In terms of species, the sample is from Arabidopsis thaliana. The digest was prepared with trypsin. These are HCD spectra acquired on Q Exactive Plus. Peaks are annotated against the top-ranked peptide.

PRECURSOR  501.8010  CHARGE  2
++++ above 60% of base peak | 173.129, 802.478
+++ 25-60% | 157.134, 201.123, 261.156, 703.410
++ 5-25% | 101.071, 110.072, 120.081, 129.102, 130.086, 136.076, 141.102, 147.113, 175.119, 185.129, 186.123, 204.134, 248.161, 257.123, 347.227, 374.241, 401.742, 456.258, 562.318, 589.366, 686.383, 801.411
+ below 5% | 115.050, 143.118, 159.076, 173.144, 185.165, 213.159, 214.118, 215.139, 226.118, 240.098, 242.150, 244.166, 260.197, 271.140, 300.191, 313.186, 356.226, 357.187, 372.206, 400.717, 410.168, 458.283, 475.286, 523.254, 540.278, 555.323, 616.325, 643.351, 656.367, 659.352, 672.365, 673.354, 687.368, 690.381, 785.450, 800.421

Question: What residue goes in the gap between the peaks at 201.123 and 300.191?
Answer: For a gap of 99.068, the match is valine (V), with residue mass 99.068.

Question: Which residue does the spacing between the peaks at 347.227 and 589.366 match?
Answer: The difference is 242.139, which corresponds to lysine (K) with a diglycine remnant of ubiquitin, residue mass 242.138.

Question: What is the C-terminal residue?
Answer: Residue: lysine (K).

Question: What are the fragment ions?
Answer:
  129.102 y1-H2O
  130.086 y1-NH3
  147.113 y1
  173.129 a2
  185.165 internal LV-CO
  186.123 internal VN-CO
  201.123 b2
  213.159 internal LV
  214.118 internal VN
  248.161 y2
  300.191 b3
  347.227 y3
  357.187 internal NK[GG]
  401.742 y6++
  456.258 internal VNK[GG]
  458.283 y7++
  555.323 internal VNK[GG]V
  589.366 y4
  656.367 b5
  686.383 y5-NH3
  703.410 y5
  785.450 y6-NH3
  802.478 y6

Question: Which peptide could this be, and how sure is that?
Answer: SLVNK[GG]VTK (firm, 99%)

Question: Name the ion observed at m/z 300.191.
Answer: The ion observed at m/z 300.191 is b3. It represents the first 3 residues (SLV), charge 1+.